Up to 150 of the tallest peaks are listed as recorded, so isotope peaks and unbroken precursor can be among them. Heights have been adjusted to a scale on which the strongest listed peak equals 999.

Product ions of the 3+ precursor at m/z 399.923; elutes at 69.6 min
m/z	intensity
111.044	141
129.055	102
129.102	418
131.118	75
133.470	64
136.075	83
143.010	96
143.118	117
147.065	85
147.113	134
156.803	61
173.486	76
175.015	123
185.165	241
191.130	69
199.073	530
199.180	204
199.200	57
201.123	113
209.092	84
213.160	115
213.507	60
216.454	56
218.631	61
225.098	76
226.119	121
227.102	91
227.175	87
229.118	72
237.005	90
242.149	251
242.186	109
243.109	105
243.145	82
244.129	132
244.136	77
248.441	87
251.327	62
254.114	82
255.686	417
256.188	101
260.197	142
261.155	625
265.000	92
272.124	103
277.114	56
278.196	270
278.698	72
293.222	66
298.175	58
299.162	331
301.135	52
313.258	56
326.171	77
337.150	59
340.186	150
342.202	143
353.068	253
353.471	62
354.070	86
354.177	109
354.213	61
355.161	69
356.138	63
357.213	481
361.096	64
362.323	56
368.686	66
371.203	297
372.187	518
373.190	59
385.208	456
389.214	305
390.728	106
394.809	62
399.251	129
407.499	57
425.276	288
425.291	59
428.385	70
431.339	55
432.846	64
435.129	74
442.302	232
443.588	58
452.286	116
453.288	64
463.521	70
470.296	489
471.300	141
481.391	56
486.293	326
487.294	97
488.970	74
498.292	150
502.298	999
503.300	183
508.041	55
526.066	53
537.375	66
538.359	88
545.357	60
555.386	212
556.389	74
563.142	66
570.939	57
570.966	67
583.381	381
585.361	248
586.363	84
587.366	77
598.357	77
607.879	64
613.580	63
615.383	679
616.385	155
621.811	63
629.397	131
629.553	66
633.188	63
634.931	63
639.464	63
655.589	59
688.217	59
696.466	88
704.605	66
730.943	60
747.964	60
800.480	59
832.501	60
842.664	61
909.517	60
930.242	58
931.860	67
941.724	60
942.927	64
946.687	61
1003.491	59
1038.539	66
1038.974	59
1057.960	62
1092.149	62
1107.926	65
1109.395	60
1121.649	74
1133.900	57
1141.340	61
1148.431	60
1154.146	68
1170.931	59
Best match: LKDIIILQNK, 0.99
Modified residues: none; Chemical formula: C55H100N14O15; Explained intensity: 38%; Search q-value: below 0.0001; Protein: Elongation factor Tu, chloroplastic (CHLRE_02g098450v5, A8I232); Organism: Chlamydomonas reinhardtii; Measured neutral mass: 1196.747 Da
Fragment matches: y4 (502.298), y5 (615.383), y2 (261.155), y3-NH3 (372.187), b4 (470.296), b3 (357.213), y1-H2O (129.102), b5 (583.381), y3 (389.214), y3-H2O (371.203), a4 (442.302), a5 (555.386), y4 iso1 (503.300), y5 iso1 (616.385), b3-NH3 (340.186), DII internal (342.202), b4 iso1 (471.300), y1 (147.113), y2-NH3 (244.129), b4-H2O (452.286), b2 (242.186), b6 (696.466), y2-H2O (243.145), y5-NH3 (598.357), a5 iso1 (556.389), b4-H2O iso1 (453.288), y3-NH3 iso1 (373.190)

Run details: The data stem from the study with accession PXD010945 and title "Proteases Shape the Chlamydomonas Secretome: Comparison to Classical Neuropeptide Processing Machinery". In terms of species, the sample is from Chlamydomonas reinhardtii. Experimental condition: material: soluble secretome of mating gametes; extract: SDS-PAGE gel slice, tryptic digest. Proteins were digested with trypsin. Instrument used: Orbitrap Fusion.